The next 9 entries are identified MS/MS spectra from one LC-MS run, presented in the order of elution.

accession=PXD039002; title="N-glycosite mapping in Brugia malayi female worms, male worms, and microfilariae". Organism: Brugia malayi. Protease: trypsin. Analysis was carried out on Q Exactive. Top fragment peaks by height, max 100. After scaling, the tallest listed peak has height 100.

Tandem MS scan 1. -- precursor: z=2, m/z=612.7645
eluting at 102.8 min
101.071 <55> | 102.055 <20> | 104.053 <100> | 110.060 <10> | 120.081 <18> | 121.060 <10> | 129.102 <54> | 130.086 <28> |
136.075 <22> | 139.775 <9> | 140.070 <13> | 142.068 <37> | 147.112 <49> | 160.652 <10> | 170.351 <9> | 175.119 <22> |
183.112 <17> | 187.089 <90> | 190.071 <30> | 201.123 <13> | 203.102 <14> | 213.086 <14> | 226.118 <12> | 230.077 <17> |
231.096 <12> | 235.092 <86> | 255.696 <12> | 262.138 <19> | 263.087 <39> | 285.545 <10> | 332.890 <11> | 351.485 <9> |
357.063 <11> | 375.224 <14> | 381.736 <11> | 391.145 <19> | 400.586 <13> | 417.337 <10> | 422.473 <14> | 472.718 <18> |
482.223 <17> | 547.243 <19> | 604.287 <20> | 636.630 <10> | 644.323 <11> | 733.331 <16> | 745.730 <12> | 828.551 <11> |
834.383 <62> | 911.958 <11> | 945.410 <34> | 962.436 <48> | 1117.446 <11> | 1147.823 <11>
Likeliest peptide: MMQTENDLDK
Probability correct: 99%
Order not shown by the fragments: N6-D7
Fragment assignments:
- 101.071: imm Q
- 102.055: imm E
- 104.053: imm M
- 129.102: y_1-H2O+
- 130.086: y_1-NH3+
- 147.112: y_1+
- 203.102: internal TE-CO
- 213.086: internal TE-H2O
- 230.077: internal ND
- 231.096: internal TE
- 235.092: a_2+
- 262.138: y_2+
- 263.087: b_2+
- 375.224: y_3+
- 391.145: b_3+
- 472.718: y_8-H2O++
- 547.243: y_9++
- 604.287: y_5+
- 733.331: y_6+
- 834.383: y_7+
- 945.410: y_8-NH3+
- 962.436: y_8+

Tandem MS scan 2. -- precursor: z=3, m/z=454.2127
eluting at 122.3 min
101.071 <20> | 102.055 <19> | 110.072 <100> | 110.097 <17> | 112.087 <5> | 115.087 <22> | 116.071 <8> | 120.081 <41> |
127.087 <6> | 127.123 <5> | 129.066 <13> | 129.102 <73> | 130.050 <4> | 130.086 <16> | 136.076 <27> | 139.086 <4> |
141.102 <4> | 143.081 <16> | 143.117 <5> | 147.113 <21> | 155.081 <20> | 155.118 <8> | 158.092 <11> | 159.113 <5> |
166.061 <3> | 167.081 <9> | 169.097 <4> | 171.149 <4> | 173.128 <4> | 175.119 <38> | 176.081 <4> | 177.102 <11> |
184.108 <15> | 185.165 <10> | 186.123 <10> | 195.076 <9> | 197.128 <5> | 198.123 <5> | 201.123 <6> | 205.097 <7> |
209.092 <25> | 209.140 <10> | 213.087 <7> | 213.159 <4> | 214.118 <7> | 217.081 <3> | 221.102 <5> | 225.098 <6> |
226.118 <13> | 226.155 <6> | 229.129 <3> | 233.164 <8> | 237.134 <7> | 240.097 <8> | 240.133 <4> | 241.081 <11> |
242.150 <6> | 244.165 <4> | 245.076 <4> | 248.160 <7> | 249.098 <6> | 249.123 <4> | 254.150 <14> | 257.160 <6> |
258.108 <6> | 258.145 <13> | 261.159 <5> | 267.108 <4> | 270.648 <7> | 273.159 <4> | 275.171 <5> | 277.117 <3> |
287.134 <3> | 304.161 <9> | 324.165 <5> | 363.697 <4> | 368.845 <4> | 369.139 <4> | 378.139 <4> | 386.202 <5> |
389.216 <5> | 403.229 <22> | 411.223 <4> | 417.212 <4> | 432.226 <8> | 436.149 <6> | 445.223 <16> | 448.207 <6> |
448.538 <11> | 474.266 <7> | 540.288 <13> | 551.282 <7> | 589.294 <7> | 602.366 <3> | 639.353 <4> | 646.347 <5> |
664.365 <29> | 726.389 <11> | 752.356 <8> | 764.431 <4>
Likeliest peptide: (pyro)-QEQEHSVHVER
Probability correct: 99%
Taxon: Brugia malayi
Order not shown by the fragments: Q1-E2
Fragment assignments:
- 101.071: imm Q
- 102.055: imm E
- 110.072: imm H
- 112.087: imm R-NH3
- 158.092: y_1-NH3+
- 175.119: y_1+
- 213.087: a_2+
- 241.081: b_2+
- 270.648: y_4++
- 287.134: y_2-NH3+
- 304.161: y_2+
- 324.165: internal HSV
- 363.697: y_6++
- 369.139: b_3+
- 386.202: y_3-NH3+
- 403.229: y_3+
- 432.226: y_7++
- 448.207: parent-H2O+++
- 448.538: parent-NH3+++
- 540.288: y_4+
- 639.353: y_5+
- 726.389: y_6+

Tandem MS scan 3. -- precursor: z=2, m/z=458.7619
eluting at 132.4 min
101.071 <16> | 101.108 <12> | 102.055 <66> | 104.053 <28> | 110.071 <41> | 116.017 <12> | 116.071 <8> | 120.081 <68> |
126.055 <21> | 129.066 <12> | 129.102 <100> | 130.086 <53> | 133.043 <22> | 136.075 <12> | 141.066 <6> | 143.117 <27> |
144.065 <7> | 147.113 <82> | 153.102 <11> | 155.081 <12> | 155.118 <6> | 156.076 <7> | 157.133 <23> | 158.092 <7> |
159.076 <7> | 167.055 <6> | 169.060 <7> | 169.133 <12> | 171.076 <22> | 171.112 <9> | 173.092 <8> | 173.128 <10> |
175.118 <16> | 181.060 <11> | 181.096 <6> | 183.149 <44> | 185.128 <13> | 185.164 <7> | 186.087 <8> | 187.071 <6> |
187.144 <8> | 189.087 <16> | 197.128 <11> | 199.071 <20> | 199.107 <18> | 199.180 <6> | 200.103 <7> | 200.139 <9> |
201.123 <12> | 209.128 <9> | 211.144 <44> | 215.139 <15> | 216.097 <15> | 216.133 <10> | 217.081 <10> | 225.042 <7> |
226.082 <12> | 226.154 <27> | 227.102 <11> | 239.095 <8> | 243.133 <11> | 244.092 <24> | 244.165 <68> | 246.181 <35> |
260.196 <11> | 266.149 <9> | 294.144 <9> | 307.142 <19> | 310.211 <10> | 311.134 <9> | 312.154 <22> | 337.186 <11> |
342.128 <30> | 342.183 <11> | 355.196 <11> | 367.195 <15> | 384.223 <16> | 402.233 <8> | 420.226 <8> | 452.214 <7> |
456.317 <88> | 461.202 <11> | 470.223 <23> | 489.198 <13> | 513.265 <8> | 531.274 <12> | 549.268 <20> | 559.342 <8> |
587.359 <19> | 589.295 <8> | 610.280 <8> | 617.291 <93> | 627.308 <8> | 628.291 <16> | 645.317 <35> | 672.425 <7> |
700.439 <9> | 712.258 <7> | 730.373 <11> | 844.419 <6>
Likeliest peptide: ESLMPIVK
Probability correct: 99%
Taxon: Brugia malayi
Order not shown by the fragments: E1-S2, P5-I6
Fragment assignments:
- 101.108: imm K
- 102.055: a_1+
- 104.053: imm M
- 129.102: y_1-H2O+
- 130.086: y_1-NH3+
- 147.113: y_1+
- 189.087: a_2+
- 199.071: b_2-H2O+
- 217.081: b_2+
- 246.181: y_2+
- 310.211: internal PIV
- 312.154: b_3-H2O+
- 342.183: internal LMP
- 456.317: y_4+
- 461.202: b_4+
- 587.359: y_5+
- 700.439: y_6+

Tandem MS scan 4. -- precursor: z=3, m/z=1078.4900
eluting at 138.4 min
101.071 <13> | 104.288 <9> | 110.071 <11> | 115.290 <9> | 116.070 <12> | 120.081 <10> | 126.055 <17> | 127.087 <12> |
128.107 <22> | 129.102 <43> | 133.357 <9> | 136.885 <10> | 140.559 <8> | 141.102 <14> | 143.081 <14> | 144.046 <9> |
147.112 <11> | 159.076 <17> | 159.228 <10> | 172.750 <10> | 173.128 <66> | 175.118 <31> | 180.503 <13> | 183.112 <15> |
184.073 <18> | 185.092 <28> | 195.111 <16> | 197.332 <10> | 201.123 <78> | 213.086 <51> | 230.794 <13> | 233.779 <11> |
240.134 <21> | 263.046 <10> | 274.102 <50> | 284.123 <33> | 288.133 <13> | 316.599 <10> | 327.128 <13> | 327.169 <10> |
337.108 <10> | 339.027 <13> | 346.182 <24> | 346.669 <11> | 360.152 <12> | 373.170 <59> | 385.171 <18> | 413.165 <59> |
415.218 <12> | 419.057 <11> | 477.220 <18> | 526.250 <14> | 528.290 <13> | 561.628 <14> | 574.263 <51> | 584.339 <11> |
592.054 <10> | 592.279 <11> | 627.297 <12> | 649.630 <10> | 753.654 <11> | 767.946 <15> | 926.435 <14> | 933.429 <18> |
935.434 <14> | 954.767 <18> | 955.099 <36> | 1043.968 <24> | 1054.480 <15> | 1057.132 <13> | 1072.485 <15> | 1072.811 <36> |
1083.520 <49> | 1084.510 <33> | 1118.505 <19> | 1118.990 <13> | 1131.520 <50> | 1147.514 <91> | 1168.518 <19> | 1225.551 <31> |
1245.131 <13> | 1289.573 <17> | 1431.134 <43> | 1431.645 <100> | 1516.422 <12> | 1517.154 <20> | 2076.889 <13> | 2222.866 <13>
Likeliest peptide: VTGDPDAEITWTKEGEDELPDNTQVM(ox)GNR
Probability correct: 90%
Order not shown by the fragments: V1-T2, G3-D4, P5-A7, E8-I9, T10-L19, P20-D21, N22-Q24, V25-M26, G27-N28
Fragment assignments:
- 101.071: imm Q
- 173.128: a_2+
- 175.118: y_1+
- 183.112: b_2-H2O+
- 201.123: b_2+
- 240.134: b_3-H2O+
- 274.102: internal TGD
- 284.123: internal PDA
- 288.133: y_5-NH3++
- 327.128: internal PDN
- 346.182: y_3+
- 373.170: b_4+
- 413.165: internal PDAE
- 415.218: internal AEIT
- 526.250: internal PDAEI
- 528.290: y_5-CH4SO+
- 574.263: y_10++
- 592.279: y_5+
- 627.297: internal PDAEIT
- 935.434: y_8+
- 1043.968: b_19++
- 1072.485: parent-H2O+++
- 1072.811: parent-NH3+++
- 1147.514: y_10+
- 1168.518: y_20++
- 1289.573: y_22++
- 1431.134: y_25++
- 1431.645: y_25++ M+1
- 1517.154: y_27++

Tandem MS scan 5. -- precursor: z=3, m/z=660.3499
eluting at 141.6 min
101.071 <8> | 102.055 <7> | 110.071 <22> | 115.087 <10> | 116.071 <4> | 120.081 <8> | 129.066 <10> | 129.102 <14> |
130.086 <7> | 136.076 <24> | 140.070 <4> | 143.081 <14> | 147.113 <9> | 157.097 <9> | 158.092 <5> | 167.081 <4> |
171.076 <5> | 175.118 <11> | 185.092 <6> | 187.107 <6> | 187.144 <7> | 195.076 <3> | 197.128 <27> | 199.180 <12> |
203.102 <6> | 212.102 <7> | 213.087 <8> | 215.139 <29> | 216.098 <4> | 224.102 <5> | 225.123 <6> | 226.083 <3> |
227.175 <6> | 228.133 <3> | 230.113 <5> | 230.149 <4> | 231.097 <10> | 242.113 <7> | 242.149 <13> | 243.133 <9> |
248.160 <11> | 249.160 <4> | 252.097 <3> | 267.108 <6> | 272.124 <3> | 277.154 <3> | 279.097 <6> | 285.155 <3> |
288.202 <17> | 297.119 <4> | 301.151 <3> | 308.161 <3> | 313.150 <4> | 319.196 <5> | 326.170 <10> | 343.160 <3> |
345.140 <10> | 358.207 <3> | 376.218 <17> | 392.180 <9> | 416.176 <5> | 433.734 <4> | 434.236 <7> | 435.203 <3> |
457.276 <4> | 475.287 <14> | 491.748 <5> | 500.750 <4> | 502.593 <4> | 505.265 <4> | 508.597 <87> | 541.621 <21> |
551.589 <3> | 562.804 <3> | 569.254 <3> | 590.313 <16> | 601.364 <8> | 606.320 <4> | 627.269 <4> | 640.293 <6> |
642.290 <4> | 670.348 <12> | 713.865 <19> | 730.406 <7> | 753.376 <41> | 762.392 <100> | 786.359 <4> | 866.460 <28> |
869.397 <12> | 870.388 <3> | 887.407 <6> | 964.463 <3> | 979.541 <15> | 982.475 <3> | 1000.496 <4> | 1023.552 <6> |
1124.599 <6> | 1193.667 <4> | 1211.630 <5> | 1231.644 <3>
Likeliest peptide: EITENAQTLLIYDVGATK
Probability correct: 99%
Taxon: Brugia malayi
Order not shown by the fragments: E1-I2, T3-Q7
Fragment assignments:
- 101.071: imm Q
- 102.055: a_1+
- 116.071: y_2-NH3++
- 129.102: y_1-H2O+
- 130.086: y_1-NH3+
- 136.076: imm Y
- 147.113: y_1+
- 212.102: internal GAT-H2O
- 215.139: a_2+
- 225.123: b_2-H2O+
- 228.133: internal VGA
- 230.113: internal GAT
- 230.149: y_2-H2O+
- 243.133: b_2+
- 248.160: y_2+
- 272.124: internal DVG
- 301.151: internal AQT
- 319.196: y_3+
- 326.170: b_3-H2O+
- 343.160: internal DVGA
- 345.140: internal TEN
- 358.207: y_4-H2O+
- 376.218: y_4+
- 392.180: internal IYD
- 416.176: internal TENA
- 433.734: y_8++
- 457.276: y_5-H2O+
- 475.287: y_5+
- 505.265: internal LIYD
- 569.254: b_5-H2O+
- 590.313: y_6+
- 640.293: b_6-H2O+
- 753.376: y_7+
- 786.359: b_7+
- 866.460: y_8+
- 869.397: b_8-H2O+
- 870.388: b_8-NH3+
- 887.407: b_8+
- 979.541: y_9+
- 982.475: b_9-H2O+
- 1000.496: b_9+
- 1193.667: y_11+

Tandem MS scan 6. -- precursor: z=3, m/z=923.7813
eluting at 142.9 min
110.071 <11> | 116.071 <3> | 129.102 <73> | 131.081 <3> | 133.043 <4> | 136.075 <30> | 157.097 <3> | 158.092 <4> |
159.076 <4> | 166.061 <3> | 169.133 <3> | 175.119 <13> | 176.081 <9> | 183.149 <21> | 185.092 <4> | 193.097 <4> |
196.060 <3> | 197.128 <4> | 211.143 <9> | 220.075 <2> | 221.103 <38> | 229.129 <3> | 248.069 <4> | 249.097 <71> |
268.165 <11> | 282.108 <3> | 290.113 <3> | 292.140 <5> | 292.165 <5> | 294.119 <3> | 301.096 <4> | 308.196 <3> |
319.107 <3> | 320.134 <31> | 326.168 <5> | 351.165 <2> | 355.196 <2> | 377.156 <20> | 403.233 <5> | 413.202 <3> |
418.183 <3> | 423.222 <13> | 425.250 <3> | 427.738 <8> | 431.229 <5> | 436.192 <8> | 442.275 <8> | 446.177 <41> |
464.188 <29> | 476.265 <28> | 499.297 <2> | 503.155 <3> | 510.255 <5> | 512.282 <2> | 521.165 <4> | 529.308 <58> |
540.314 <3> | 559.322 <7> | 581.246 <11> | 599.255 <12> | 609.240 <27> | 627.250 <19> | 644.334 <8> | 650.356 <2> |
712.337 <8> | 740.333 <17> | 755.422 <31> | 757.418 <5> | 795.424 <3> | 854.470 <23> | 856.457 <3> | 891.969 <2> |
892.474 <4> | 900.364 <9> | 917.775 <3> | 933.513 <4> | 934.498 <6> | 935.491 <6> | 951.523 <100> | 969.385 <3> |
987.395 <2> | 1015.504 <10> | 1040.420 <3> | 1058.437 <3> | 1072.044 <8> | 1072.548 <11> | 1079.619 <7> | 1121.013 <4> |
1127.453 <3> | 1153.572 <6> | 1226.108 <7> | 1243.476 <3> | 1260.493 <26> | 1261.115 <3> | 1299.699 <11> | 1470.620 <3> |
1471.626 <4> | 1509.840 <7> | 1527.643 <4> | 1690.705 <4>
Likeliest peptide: (pyro)-QHAGSYIC(cam)SASDPIGYKPPIDSPVAR
Probability correct: 99%
Order not shown by the fragments: Q1-H2, S11-D12, P13-I14, P23-A25
Fragment assignments:
- 110.071: imm H
- 131.081: internal SA-CO
- 133.043: imm C(cam)
- 136.075: imm Y
- 157.097: internal SP-CO
- 158.092: y_1-NH3+
- 159.076: internal SA
- 169.133: internal PV-CO
- 175.119: y_1+
- 183.149: internal PI-CO
- 185.092: internal SP
- 197.128: internal PV
- 211.143: internal PI
- 220.075: internal C(cam)S-CO
- 221.103: a_2+
- 229.129: y_2-NH3+
- 248.069: internal C(cam)S
- 249.097: b_2+
- 268.165: internal PIG
- 292.140: a_3+
- 292.165: internal YK
- 301.096: internal C(cam)SA-H2O
- 308.196: internal PPI
- 319.107: internal C(cam)SA
- 320.134: b_3+
- 326.168: internal DPI
- 355.196: internal SPVA
- 377.156: b_4+
- 413.202: internal SDPI
- 423.222: internal PPID
- 425.250: y_4-NH3+
- 427.738: y_8++
- 431.229: internal PIGY
- 436.192: a_5+
- 442.275: y_4+
- 446.177: b_5-H2O+
- 464.188: b_5+
- 476.265: y_9++
- 510.255: internal PPIDS
- 512.282: y_5-NH3+
- 529.308: y_5+
- 540.314: y_10++
- 559.322: internal PIGYK
- 599.255: a_6+
- 609.240: b_6-H2O+
- 627.250: b_6+
- 644.334: y_6+
- 650.356: y_12++
- 712.337: a_7+
- 740.333: b_7+
- 755.422: y_14++
- 757.418: y_7+
- 854.470: y_8+
- 856.457: y_16++
- 891.969: y_17++
- 892.474: y_17++ M+1
- 900.364: b_8+
- 917.775: parent-H2O+++
- 933.513: y_9-H2O+
- 934.498: y_9-NH3+
- 935.491: y_18++
- 951.523: y_9+
- 969.385: b_9-H2O+
- 987.395: b_9+
- 1015.504: y_19++
- 1040.420: b_10-H2O+
- 1058.437: b_10+
- 1072.044: y_20++
- 1072.548: y_20++ M+1
- 1079.619: y_10+
- 1121.013: b_21++
- 1127.453: b_11-H2O+
- 1153.572: y_21++
- 1243.476: b_12-NH3+
- 1260.493: b_12+
- 1261.115: y_24++
- 1299.699: y_12+
- 1470.620: b_14+
- 1471.626: b_14+ M+1
- 1509.840: y_14+
- 1527.643: b_15+
- 1690.705: b_16+

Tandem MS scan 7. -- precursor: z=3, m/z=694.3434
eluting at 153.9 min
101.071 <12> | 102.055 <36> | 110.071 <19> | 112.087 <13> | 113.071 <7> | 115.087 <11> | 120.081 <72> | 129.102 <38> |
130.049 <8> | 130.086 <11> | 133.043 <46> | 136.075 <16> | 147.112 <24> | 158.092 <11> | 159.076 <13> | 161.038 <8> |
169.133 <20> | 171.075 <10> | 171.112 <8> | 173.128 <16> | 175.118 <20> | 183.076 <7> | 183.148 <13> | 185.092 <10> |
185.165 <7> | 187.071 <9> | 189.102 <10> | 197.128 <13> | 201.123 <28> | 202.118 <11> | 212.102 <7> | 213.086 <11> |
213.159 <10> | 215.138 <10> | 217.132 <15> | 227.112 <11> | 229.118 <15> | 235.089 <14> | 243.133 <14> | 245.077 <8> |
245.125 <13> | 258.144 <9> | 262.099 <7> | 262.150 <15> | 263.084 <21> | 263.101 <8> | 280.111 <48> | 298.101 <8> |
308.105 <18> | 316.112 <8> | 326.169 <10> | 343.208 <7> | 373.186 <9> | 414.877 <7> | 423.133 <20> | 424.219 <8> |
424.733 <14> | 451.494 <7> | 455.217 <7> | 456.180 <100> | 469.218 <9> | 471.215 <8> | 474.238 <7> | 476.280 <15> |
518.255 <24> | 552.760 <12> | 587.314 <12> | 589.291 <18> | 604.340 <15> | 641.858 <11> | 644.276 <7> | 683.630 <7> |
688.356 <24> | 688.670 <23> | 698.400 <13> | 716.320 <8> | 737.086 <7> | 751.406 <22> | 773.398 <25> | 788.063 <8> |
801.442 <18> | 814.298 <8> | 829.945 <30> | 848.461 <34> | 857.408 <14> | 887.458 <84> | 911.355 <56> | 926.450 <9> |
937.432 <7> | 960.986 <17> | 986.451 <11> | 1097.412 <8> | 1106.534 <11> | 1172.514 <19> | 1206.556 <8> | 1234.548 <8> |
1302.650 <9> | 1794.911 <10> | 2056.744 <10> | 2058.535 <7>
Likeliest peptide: C(cam)FDLSRPVEEPFQTLSR
Probability correct: 99%
Order not shown by the fragments: S5-R6, P7-V8, T14-L15
Fragment assignments:
- 101.071: imm Q
- 102.055: imm E
- 112.087: imm R-NH3
- 120.081: imm F
- 133.043: a_1+
- 158.092: y_1-NH3+
- 175.118: y_1+
- 245.125: y_2-NH3+
- 262.150: y_2+
- 280.111: a_2+
- 308.105: b_2+
- 326.169: internal PVE
- 373.186: internal PFQ
- 423.133: b_3+
- 424.733: y_7++
- 476.280: y_4+
- 552.760: b_9++
- 587.314: y_5-NH3+
- 604.340: y_5+
- 688.670: parent-NH3+++
- 751.406: y_6+
- 773.398: y_13++
- 829.945: y_14++
- 848.461: y_7+
- 887.458: y_15++
- 960.986: y_16++
- 1106.534: y_9+
- 1302.650: y_11+
Probably mixed in: FWHC(cam)LLEGEPDC(cam)DNYK [z=3] - y_1+ 147.112, y_3+ 424.219, b_3+ 471.215, y_6+ 814.298, b_6+ 857.408, y_7+ 911.355, b_7+ 986.451, y_9+ 1097.412, b_9+ 1172.514

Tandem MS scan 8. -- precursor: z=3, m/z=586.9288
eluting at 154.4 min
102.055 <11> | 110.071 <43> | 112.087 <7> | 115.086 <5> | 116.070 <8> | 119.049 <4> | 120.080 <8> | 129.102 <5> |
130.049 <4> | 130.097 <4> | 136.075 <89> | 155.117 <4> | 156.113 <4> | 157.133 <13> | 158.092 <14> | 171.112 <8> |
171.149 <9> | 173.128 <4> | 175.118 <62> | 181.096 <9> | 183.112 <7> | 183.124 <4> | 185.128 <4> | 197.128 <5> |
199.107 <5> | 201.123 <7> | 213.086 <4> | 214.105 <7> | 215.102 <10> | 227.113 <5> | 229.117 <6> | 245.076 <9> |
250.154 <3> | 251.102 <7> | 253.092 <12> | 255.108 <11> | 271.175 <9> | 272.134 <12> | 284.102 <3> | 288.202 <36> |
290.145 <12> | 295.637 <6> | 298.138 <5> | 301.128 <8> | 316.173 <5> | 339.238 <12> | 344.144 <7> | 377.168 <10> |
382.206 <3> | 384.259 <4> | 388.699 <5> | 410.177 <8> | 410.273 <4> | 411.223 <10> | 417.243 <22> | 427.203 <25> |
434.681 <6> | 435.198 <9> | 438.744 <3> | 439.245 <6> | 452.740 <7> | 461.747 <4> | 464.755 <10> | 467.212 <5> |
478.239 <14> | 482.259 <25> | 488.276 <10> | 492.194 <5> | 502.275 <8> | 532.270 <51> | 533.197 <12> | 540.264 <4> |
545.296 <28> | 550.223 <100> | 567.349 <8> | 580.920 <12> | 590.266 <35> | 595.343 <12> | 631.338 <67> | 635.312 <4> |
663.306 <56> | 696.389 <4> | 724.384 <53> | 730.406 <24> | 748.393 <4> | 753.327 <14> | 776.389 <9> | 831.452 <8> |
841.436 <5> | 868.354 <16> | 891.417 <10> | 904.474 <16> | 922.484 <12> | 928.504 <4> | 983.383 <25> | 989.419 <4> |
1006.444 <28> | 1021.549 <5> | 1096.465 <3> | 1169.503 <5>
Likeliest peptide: RDYDLLDDYYHDR
Probability correct: 99%
Order not shown by the fragments: R1-D2
Fragment assignments:
- 110.071: imm H
- 112.087: imm R-NH3
- 136.075: imm Y
- 158.092: y_1-NH3+
- 175.118: y_1+
- 201.123: internal DL-CO
- 214.105: y_3++
- 229.117: internal DL
- 253.092: internal HD
- 255.108: b_2-NH3+
- 272.134: b_2+
- 290.145: y_2+
- 295.637: y_4++
- 301.128: internal YH
- 344.144: internal LDD
- 377.168: y_5++
- 388.699: b_6++
- 410.177: y_3-NH3+
- 427.203: y_3+
- 434.681: y_6++
- 435.198: b_3+
- 492.194: y_7++
- 533.197: b_4-NH3+
- 550.223: b_4+
- 580.920: parent-H2O+++
- 590.266: y_4+
- 635.312: a_5+
- 663.306: b_5+
- 748.393: a_6+
- 753.327: y_5+
- 776.389: b_6+
- 868.354: y_6+
- 891.417: b_7+
- 983.383: y_7+
- 989.419: b_8-NH3+
- 1006.444: b_8+
- 1096.465: y_8+
- 1169.503: b_9+

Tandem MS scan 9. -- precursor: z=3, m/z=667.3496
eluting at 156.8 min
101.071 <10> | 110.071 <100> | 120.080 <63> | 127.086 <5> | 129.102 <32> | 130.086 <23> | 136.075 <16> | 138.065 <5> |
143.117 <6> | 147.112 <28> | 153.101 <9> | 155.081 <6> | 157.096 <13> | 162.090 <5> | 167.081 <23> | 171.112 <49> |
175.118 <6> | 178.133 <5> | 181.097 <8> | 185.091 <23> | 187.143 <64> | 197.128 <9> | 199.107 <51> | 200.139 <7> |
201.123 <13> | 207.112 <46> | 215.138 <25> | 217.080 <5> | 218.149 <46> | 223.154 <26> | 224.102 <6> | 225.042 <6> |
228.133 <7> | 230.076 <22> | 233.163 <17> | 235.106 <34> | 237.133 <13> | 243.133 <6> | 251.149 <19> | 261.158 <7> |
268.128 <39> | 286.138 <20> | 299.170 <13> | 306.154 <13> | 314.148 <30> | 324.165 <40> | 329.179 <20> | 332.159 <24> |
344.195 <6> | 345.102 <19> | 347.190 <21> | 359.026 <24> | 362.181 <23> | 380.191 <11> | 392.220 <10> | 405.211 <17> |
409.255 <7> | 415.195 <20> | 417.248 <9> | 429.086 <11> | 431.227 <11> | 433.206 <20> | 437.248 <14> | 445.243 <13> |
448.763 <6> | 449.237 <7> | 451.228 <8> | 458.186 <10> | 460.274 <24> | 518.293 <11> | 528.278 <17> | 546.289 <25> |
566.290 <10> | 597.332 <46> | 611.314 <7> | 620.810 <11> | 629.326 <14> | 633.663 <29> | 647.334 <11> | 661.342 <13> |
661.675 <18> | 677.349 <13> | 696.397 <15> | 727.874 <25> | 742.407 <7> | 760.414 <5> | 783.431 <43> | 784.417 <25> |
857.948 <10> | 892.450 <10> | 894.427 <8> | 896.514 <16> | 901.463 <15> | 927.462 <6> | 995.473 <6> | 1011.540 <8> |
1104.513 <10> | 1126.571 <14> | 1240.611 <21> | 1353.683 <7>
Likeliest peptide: TPSFITINDDLSVHIEAK
Probability correct: 98%
Order not shown by the fragments: none
Fragment assignments:
- 110.071: imm H
- 120.080: imm F
- 129.102: y_1-H2O+
- 130.086: y_1-NH3+
- 147.112: y_1+
- 157.096: internal PS-CO
- 167.081: internal PS-H2O
- 171.112: a_2+
- 181.097: b_2-H2O+
- 185.091: internal PS
- 187.143: internal IT-CO
- 197.128: internal IT-H2O
- 199.107: b_2+
- 200.139: y_2-H2O+
- 201.123: y_2-NH3+
- 207.112: internal SF-CO
- 215.138: internal IT
- 218.149: y_2+
- 223.154: internal HI-CO
- 228.133: internal IN
- 230.076: internal ND
- 233.163: internal FI-CO
- 235.106: internal SF
- 237.133: internal VH
- 243.133: internal IE
- 251.149: internal HI
- 261.158: internal FI
- 268.128: b_3-H2O+
- 286.138: b_3+
- 299.170: y_5++
- 306.154: internal SVH-H2O
- 314.148: internal PSF-H2O
- 324.165: internal SVH
- 329.179: y_3-H2O+
- 332.159: internal PSF
- 345.102: internal NDD
- 347.190: y_3+
- 362.181: internal HIE-H2O
- 380.191: internal HIE
- 392.220: y_7++
- 405.211: a_4+
- 415.195: b_4-H2O+
- 433.206: b_4+
- 437.248: internal LSVH
- 445.243: internal PSFI
- 448.763: y_8++
- 449.237: internal SFIT
- 451.228: internal HIEA
- 458.186: internal INDD
- 460.274: y_4+
- 518.293: a_5+
- 528.278: b_5-H2O+
- 546.289: b_5+
- 597.332: y_5+
- 620.810: y_11++
- 629.326: b_6-H2O+
- 633.663: y_17+++
- 647.334: b_6+
- 661.342: parent-H2O+++
- 661.675: parent-NH3+++
- 677.349: y_12++
- 696.397: y_6+
- 727.874: y_13++
- 742.407: b_7-H2O+
- 760.414: b_7+
- 783.431: y_7+
- 784.417: y_14++
- 857.948: y_15++
- 896.514: y_8+
- 901.463: y_16++
- 927.462: b_17++
- 1011.540: y_9+
- 1104.513: b_10+
- 1126.571: y_10+
- 1240.611: y_11+
- 1353.683: y_12+